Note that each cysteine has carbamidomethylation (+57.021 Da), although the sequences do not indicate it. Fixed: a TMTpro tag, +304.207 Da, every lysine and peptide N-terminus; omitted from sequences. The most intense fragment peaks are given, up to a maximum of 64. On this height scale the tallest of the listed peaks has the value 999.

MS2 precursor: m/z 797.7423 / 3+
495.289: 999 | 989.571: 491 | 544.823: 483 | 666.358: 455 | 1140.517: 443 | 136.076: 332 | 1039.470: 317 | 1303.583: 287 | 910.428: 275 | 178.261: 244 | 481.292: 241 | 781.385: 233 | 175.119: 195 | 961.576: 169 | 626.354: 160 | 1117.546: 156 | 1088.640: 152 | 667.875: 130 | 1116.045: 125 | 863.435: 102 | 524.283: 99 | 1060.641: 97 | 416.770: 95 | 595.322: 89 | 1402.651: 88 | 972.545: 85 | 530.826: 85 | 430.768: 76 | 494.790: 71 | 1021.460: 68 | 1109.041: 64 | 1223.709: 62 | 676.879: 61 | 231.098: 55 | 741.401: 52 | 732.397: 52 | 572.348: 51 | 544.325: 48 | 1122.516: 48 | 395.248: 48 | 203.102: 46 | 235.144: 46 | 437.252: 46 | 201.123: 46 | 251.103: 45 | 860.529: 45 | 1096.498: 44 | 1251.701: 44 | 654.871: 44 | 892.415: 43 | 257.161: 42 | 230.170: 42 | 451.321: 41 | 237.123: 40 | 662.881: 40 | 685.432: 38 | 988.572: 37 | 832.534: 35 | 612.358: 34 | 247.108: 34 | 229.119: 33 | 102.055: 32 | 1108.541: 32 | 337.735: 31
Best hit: RGAISAEVYTEEDAASYVR, 99%
Mods: only the fixed ones
Molecular formula: C97[13C]7H164N26[15N]2O36
Calculated monoisotopic mass: 2390.2039 Da
Backbone bonds with an ion: 13 of 18
Neutral mass: 2390.205 Da
Assignments: 102.055 (imm E), 136.076 (imm Y), 175.119 (y1), 201.123 (int(IS)), 203.102 (int(TE-28)), 229.119 (int(EV)), 231.098 (int(TE)), 251.103 (int(SY)), 257.161 (y2-17), 395.248 (b5^2), 430.768 (b6^2), 437.252 (y3), 495.289 (b7^2), 524.283 (y4), 544.823 (b8^2), 572.348 (b3-17), 595.322 (y5), 626.354 (b9^2), 666.358 (y6), 667.875 (b10-18^2), 676.879 (b10^2), 685.432 (b4-17), 732.397 (b11-18^2), 741.401 (b11^2), 781.385 (y7), 832.534 (a6), 860.529 (b6), 863.435 (b13^2), 892.415 (y8-18), 910.428 (y8), 961.576 (a7), 972.545 (b7-17), 989.571 (b7), 1021.460 (y9-18), 1039.470 (y9), 1060.641 (a8), 1088.640 (b8), 1122.516 (y10-18), 1140.517 (y10), 1223.709 (a9), 1251.701 (b9), 1303.583 (y11), 1402.651 (y12)

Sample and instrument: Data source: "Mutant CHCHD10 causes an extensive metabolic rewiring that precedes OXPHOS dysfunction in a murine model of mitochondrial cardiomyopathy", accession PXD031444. The sample derives from Mus musculus. The sample: material: heart. The protease here was trypsin. Instrument used: Orbitrap Fusion Lumos. Fragmentation used: HCD.